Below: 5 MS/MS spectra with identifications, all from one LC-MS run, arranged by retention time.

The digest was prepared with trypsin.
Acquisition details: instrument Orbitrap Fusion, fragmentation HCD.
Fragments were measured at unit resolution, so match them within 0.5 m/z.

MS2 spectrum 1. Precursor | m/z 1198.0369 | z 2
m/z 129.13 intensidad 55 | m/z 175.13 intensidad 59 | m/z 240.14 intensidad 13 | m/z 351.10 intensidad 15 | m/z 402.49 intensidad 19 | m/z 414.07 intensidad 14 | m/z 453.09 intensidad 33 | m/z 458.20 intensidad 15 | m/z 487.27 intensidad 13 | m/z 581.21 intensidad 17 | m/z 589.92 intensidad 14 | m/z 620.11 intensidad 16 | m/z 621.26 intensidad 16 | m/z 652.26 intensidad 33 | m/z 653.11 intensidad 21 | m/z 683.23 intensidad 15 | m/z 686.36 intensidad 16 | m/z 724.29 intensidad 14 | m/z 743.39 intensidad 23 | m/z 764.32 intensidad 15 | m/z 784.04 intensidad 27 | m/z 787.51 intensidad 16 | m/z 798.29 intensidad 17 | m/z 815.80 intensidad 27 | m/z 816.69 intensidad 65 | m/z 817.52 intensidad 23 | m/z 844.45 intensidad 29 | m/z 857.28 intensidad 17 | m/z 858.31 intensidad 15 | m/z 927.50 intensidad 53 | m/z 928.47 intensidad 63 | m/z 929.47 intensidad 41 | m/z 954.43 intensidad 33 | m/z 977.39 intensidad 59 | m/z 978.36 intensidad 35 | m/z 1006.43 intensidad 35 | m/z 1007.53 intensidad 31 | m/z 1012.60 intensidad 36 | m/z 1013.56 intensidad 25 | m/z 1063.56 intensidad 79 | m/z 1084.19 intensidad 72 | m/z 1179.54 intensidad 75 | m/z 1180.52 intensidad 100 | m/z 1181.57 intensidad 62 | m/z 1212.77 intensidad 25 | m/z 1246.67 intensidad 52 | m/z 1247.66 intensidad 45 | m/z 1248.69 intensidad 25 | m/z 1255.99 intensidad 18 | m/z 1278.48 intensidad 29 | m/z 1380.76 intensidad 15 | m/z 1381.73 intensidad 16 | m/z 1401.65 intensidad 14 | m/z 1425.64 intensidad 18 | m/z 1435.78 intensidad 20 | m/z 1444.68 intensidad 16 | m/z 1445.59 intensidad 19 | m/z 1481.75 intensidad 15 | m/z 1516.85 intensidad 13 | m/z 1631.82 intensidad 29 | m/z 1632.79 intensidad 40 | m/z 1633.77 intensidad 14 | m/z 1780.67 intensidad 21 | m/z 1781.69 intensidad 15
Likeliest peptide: VEKEEAGGGGGGGISEEEAAQYDR
Match confidence: 90%
Competing matches: -
Mods: none; Formula: C97H151N29O42; Theoretical neutral mass: 2394.0571 Da; Precursor mass error: +0.9 ppm; Source protein: SUMO-activating enzyme subunit 1 (Sae1, Q9R1T2); Taxon: Mus musculus
Peaks accounted for: 175.13 y(1), 453.09 y(3), 581.21 y(4), 652.26 y(5), 1481.75 y(14), 798.29 y(16)++, 1780.67 y(19), 1084.19 y(22)++, 686.36 b(6), 743.39 b(7), 857.28 b(9), 954.43 b(11)-NH3, 458.20 a(4), 1180.52 b(14)-H2O or y(10)-NH3, 1781.69 y(19) 13C

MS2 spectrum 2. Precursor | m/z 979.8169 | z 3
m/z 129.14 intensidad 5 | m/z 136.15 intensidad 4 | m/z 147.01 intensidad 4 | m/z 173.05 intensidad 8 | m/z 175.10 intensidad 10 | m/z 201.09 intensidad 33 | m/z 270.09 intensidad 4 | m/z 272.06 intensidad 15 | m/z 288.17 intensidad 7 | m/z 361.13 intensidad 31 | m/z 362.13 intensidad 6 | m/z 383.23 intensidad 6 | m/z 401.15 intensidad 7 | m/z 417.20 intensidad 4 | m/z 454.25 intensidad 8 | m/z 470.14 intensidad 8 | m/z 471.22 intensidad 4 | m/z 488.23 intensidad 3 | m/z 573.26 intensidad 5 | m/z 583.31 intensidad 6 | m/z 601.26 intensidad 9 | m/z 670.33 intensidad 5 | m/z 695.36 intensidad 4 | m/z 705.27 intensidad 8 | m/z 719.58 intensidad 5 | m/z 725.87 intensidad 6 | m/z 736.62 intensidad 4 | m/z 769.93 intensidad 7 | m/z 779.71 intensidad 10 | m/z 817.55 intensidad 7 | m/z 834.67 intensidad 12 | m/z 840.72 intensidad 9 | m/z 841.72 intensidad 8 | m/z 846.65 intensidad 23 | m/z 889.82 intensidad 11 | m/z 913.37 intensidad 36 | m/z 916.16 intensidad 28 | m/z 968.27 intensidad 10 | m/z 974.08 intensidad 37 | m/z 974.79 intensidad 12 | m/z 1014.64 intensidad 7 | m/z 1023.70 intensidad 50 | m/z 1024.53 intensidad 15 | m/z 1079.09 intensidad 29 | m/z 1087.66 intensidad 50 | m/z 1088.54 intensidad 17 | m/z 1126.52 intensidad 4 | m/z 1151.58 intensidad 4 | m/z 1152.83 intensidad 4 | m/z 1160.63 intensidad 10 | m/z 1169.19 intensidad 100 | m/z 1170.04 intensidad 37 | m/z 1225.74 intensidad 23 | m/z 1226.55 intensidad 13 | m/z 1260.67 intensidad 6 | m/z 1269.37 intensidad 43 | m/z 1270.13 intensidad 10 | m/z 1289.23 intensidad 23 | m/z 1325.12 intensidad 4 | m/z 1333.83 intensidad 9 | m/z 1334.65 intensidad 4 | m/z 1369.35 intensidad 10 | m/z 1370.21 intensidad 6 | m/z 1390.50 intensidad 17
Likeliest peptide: AEAESLYQSKYEELQITAGRHGDSVR
Match confidence: 99%
Competing matches: -
Mods: none; Formula: C125H197N37O45; Theoretical neutral mass: 2936.4264 Da; Precursor mass error: +0.8 ppm; Source protein: Keratin, type II cytoskeletal 1 (KRT1, P04264); Taxon: Homo sapiens
Peaks accounted for: 175.10 y(1), 361.13 y(3), 670.33 y(6), 705.27 y(13)++, 769.93 y(14)++, 834.67 y(15)++, 916.16 y(16)++, 1023.70 y(18)++, 1087.66 y(19)++, 1169.19 y(20)++, 779.71 y(20)+++, 1225.74 y(21)++, 817.55 y(21)+++, 1269.37 y(22)++, 846.65 y(22)+++, 1333.83 y(23)++, 889.82 y(23)+++, 1369.35 y(24)++, 913.37 y(24)+++, 201.09 b(2), 272.06 b(3), 401.15 b(4), 488.23 b(5), 601.26 b(6), 1289.23 b(23)++, 1151.58 y(11)-NH3, 1014.64 y(18)-H2O++, 470.14 b(5)-H2O, 583.31 b(6)-H2O, 173.05 a(2), 573.26 a(6), 840.72 y(22)-H2O+++ or y(22)-NH3+++, 974.08 precursor-H2O+++, 136.15 Y immonium, 362.13 y(3) 13C

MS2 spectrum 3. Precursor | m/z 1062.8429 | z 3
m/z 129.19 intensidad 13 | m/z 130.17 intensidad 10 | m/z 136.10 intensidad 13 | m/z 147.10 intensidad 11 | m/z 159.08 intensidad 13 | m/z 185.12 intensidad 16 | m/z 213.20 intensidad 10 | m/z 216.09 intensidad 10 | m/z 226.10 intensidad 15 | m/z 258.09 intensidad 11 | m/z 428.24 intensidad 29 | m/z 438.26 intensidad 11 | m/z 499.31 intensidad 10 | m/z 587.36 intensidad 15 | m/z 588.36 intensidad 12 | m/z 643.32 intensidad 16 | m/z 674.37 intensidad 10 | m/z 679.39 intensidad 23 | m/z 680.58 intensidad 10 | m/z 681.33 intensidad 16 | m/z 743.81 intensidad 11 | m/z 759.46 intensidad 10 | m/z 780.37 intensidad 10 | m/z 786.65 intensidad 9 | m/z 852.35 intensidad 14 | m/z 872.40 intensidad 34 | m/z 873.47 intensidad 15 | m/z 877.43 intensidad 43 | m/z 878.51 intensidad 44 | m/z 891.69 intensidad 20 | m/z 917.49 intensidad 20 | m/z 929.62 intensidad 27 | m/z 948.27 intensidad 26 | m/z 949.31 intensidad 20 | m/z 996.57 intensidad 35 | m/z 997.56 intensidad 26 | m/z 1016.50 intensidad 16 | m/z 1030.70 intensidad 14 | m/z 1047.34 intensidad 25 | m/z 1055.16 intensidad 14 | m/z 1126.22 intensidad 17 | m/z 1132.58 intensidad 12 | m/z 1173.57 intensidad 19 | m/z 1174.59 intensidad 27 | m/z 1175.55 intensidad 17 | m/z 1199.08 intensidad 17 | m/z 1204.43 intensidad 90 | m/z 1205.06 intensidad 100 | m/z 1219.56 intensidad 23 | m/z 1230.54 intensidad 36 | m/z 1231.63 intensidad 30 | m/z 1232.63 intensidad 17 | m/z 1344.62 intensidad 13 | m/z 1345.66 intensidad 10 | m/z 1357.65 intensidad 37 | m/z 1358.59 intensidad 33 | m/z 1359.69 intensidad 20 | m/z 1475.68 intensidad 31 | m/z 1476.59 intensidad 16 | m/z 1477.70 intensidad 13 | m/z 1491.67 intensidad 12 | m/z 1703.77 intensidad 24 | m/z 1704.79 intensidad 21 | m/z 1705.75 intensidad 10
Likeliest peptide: ASGANYSFHKESTSFQDVGPQAPVGSVYQK
Match confidence: 90%
Competing matches: -
Mods: none; Formula: C141H208N38O47; Theoretical neutral mass: 3185.5054 Da; Precursor mass error: +0.5 ppm; Source protein: Drebrin-like protein (Dbnl, Q62418); Taxon: Mus musculus
Peaks accounted for: 147.10 y(1), 438.26 y(3), 681.33 y(6), 780.37 y(7), 877.43 y(8), 948.27 y(9), 1173.57 y(11), 587.36 y(11)++, 1230.54 y(12), 786.65 y(15)++, 159.08 b(2), 216.09 b(3), 1204.43 b(23)++, 258.09 y(2)-NH3, 1174.59 b(11)-H2O, 929.62 b(17)++ or y(25)+++, 136.10 Y immonium, 949.31 y(9) 13C, 1175.55 b(11)-H2O 13C, 1231.63 y(12) 13C

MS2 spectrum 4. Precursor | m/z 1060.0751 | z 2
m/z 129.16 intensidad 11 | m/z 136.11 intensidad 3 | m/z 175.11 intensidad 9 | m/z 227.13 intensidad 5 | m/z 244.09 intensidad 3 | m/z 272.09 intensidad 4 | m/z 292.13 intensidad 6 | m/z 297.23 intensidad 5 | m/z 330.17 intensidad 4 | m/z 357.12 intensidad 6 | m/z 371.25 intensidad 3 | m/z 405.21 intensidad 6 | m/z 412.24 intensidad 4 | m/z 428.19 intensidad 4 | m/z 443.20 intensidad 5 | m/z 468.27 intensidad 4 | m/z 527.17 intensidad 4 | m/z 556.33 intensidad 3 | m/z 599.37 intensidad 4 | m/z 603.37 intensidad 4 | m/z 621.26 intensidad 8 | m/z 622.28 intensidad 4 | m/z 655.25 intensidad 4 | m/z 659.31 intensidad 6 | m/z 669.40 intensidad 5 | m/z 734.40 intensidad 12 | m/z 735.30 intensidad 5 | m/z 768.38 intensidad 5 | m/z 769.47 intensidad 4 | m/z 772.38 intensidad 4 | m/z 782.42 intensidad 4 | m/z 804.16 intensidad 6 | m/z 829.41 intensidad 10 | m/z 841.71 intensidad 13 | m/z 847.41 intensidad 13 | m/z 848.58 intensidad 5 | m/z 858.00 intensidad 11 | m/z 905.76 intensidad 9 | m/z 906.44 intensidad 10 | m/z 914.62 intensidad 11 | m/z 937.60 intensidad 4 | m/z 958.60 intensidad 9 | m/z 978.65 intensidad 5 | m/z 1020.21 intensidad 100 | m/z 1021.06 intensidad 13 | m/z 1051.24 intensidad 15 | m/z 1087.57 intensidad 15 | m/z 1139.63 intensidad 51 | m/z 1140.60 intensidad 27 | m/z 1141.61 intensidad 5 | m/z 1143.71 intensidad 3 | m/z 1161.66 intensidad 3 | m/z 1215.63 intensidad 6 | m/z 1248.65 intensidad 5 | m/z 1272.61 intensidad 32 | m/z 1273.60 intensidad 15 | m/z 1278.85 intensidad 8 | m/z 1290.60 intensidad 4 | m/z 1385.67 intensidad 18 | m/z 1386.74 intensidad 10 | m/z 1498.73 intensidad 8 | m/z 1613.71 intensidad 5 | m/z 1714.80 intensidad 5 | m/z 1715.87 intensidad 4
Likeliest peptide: YKITDIIGKEEGLGAENLR
Match confidence: 99%
Competing matches: -
Mods: none; Formula: C93H155N25O31; Theoretical neutral mass: 2118.1321 Da; Precursor mass error: +1.7 ppm; Source protein: Acetyl-CoA carboxylase 1 (Acaca, Q5SWU9); Taxon: Mus musculus
Peaks accounted for: 175.11 y(1), 659.31 y(6), 772.38 y(7), 958.60 y(9), 1087.57 y(10), 1215.63 y(11), 1272.61 y(12), 1385.67 y(13), 1498.73 y(14), 1613.71 y(15), 1714.80 y(16), 858.00 y(16)++, 914.62 y(17)++, 978.65 y(18)++, 292.13 b(2), 405.21 b(3), 621.26 b(5), 734.40 b(6), 847.41 b(7), 1161.66 b(10), 1290.60 b(11), 599.37 y(11)-H2O++, 603.37 b(5)-H2O, 1143.71 b(10)-H2O, 829.41 y(8) or b(7)-H2O, 1051.24 precursor-H2O++, 622.28 b(5) 13C, 735.30 b(6) 13C, 848.58 b(7) 13C, 1386.74 y(13) 13C, 1715.87 y(16) 13C

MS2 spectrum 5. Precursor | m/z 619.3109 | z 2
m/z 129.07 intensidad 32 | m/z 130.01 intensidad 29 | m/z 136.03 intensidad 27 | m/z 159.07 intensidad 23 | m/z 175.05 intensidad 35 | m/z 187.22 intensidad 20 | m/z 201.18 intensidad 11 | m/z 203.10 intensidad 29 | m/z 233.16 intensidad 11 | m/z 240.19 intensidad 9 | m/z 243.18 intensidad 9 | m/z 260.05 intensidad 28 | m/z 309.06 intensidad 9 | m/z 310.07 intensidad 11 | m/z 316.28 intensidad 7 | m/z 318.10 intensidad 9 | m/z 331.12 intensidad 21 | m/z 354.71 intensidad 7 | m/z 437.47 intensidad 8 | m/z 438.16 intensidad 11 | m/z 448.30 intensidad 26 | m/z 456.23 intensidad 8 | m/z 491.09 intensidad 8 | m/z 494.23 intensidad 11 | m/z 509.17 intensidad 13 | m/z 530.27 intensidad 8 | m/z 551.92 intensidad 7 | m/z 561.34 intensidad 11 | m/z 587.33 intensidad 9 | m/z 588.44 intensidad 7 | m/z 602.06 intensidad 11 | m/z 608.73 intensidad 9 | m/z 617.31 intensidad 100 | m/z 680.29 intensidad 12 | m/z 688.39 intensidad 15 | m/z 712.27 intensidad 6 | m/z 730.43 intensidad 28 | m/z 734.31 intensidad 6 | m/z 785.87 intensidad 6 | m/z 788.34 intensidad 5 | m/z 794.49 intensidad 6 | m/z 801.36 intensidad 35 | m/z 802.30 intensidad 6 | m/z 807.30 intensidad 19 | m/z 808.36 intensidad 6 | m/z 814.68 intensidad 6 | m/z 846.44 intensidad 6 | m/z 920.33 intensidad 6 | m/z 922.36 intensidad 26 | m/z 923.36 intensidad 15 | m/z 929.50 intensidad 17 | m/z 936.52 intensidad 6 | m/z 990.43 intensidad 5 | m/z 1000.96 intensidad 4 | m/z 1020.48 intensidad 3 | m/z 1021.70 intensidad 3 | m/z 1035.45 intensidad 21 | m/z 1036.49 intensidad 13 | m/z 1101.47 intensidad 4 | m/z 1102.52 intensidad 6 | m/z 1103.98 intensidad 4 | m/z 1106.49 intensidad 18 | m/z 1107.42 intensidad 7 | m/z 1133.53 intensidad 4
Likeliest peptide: MALDDMISTLK
Match confidence: 95%
Competing matches: -
Mods: none; Formula: C52H92N12O18S2; Theoretical neutral mass: 1236.6094 Da; Precursor mass error: -1.7 ppm; Source protein: T-complex protein 1 subunit gamma (Cct3, P80318); Taxon: Mus musculus
Peaks accounted for: 260.05 y(2), 448.30 y(4), 561.34 y(5), 807.30 y(7), 922.36 y(8), 1035.45 y(9), 1106.49 y(10), 203.10 b(2), 316.28 b(3), 129.07 y(1)-H2O, 243.18 y(2)-NH3, 175.05 a(2), 808.36 y(7) 13C, 923.36 y(8) 13C, 1036.49 y(9) 13C, 1107.42 y(10) 13C